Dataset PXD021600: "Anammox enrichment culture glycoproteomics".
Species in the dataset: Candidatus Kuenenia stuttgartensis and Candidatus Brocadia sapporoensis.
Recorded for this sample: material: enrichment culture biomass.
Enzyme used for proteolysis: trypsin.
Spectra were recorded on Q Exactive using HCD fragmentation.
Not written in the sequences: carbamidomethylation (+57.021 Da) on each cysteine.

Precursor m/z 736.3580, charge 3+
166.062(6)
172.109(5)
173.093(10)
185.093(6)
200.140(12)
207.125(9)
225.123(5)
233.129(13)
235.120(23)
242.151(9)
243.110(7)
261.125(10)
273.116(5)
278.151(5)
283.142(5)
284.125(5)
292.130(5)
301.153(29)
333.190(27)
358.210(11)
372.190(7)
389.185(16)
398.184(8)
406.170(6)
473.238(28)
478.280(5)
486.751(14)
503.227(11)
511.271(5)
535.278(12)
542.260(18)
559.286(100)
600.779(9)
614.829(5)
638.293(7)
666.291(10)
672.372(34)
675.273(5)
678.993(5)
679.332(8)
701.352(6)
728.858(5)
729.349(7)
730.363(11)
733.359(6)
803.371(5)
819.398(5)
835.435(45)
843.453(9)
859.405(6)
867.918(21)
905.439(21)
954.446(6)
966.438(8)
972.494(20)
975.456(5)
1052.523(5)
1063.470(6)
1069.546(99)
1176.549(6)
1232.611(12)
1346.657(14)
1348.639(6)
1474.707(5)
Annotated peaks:
mz,ion
559.286,y5+
1069.546,y9+
835.435,y7+
672.372,y6+
301.153,int. KGD
473.238,b5+
333.190,y3+
235.120,int. PH
867.918,y14++
972.494,y8+
542.260,y5-NH3+
389.185,int. PYQ
1346.657,y11+
486.751,y8++
233.129,int. PY-CO
200.140,int. AK
535.278,y9++
1232.611,y10+
503.227,int. PYQN
358.210,b4+
666.291,int. PYQNY
261.125,int. PY
173.093,b2+
207.125,int. PH-CO
398.184,int. YPH
679.332,y17+++ iso1
729.349,y12-NH3++
243.110,int. QN
372.190,int. AKGD
859.405,y14-NH3++
733.359,b7+
292.130,int. YQ
1052.523,y9-NH3+
284.125,int. PEG
1474.707,y12+
172.109,y1-NH3+
511.271,int. PHYI
819.398,y13++
975.456,b9+
728.858,y12-H2O++
678.993,y17+++
Best candidate: TAKGDPYQNYPHYIPEGSR(me) [85%]
Modifications: methylation on R19 | Monoisotopic mass: 2206.0443 Da | Backbone bonds with an ion: 13 of 18 | Source protein: Hydrazine synthase subunit alpha (kuste2861, Q1Q0T2) | Precursor neutral mass: 2206.052 Da